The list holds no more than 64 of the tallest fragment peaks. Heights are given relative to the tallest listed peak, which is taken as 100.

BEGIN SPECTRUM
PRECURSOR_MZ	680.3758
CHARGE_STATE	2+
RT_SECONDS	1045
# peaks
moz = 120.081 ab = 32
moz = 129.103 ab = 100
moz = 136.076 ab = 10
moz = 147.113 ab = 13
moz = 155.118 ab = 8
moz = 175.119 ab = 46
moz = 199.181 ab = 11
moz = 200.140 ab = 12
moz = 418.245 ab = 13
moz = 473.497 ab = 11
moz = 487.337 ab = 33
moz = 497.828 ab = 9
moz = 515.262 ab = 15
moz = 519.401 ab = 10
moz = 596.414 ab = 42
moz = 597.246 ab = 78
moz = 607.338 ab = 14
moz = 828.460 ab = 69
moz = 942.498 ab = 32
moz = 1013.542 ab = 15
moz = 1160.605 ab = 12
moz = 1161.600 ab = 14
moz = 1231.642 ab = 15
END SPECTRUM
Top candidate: KAFANPEDALKR
Certainty: 0.99
Alternative assignments: nothing close
PTMs: none
Elemental formula: C60H98N18O18
Calculated mass: 1358.7306 Da
Precursor error: +4.7 ppm
Matched intensity: 50%
Cleavages seen: 7 of 11
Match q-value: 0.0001
Precursor neutral mass: 1358.737 Da
Peak identities: 175.119 -> y1, 487.337 -> y4, 828.460 -> y7, 942.498 -> y8, 1013.542 -> y9, 1160.605 -> y10, 1231.642 -> y11, 200.140 -> b2, 418.245 -> b4, 515.262 -> b5-NH3, 120.081 -> F immonium, 1161.600 -> y10 13C

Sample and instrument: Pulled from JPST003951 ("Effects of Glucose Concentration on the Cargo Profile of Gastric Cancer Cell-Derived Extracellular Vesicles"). The sample derives from Mus musculus. The study asks how glucose availability shapes the cargo of extracellular vesicles released by gastric cancer cells. GAN-KP mouse gastric cancer cells were cultured in normal glucose, high glucose or long-term high glucose (a model of chronic diabetes), and EVs from the conditioned media were profiled by proteomics and transcriptomics. Experimental condition: strain: GAN-KP gastric cancer cells; material: extracellular vesicles from conditioned medium. enzyme=trypsin. These spectra were measured on Q Exactive.